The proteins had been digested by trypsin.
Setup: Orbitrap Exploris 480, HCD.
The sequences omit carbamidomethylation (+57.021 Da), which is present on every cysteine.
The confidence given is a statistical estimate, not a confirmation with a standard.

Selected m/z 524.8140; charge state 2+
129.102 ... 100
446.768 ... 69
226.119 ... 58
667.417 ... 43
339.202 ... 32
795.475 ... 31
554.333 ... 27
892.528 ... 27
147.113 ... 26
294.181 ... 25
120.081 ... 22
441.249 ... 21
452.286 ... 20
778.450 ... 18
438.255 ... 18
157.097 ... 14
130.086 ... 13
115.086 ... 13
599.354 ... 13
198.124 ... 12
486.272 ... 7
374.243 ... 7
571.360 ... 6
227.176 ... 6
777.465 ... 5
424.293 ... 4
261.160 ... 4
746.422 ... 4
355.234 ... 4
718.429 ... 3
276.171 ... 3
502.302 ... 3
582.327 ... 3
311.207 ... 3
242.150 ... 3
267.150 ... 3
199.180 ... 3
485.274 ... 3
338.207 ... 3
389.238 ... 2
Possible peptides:
  GVPQILFFK - 99%
PTMs: none | Error: +1.7 ppm | Backbone bonds with an ion: 7 of 8 | Residues the ladder does not order: G1-V2
Identified fragments: 120.081 immonium F, 129.102 a_2, 130.086 y_1-NH3, 147.113 y_1, 157.097 b_2, 198.124 internal-PQ-CO, 199.180 internal-IL-CO, 226.119 internal-PQ, 227.176 internal-IL, 242.150 internal-QI, 261.160 internal-LF, 276.171 y_2-H2O, 294.181 y_2, 339.202 internal-PQI, 355.234 internal-QIL, 374.243 internal-ILF, 438.255 y_7-NH3(2+), 441.249 y_3, 446.768 y_7(2+), 452.286 internal-PQIL, 502.302 internal-QILF, 554.333 y_4, 599.354 internal-PQILF, 667.417 y_5, 746.422 internal-PQILFF, 778.450 y_6-NH3, 795.475 y_6, 892.528 y_7